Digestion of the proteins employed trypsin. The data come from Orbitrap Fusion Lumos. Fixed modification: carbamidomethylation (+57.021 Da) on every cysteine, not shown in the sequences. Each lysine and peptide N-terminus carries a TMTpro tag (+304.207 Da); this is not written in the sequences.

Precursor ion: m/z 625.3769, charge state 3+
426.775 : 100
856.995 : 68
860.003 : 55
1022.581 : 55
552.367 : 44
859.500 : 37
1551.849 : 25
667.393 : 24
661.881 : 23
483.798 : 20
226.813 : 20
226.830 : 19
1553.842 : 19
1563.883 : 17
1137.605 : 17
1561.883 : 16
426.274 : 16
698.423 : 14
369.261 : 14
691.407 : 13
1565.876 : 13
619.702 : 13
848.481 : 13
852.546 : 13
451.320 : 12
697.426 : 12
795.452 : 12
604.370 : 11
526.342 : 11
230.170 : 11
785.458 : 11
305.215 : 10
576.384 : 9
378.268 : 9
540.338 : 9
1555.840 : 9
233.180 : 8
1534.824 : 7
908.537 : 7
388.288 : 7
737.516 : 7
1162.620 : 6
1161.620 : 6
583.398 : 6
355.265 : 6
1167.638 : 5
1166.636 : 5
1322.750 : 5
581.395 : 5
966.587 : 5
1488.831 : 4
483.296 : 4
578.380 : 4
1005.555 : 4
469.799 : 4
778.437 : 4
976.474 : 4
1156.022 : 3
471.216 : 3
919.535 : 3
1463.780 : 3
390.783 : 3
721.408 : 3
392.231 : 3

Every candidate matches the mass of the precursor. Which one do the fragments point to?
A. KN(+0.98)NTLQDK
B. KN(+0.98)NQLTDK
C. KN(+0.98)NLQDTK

Select C (KN(+0.98)NLQDTK). b and y ions that find a matching peak: 10 for A, 12 for B and 17 for C.

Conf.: near certain, 99%
Ion assignments:
* 305.215 = whole tag
* 369.261 = b1(2+)
* 426.775 = b2(2+)
* 451.320 = y1
* 483.798 = b3(2+)
* 540.338 = b4(2+)
* 552.367 = y2
* 604.370 = b5(2+)
* 619.702 = precursor-NH3(3+)
* 661.881 = b6(2+)
* 667.393 = y3
* 737.516 = b1
* 795.452 = y4
* 852.546 = b2
* 908.537 = y5
* 966.587 = b3
* 1005.555 = y6-NH3
* 1022.581 = y6
* 1137.605 = y7
* 1322.750 = b6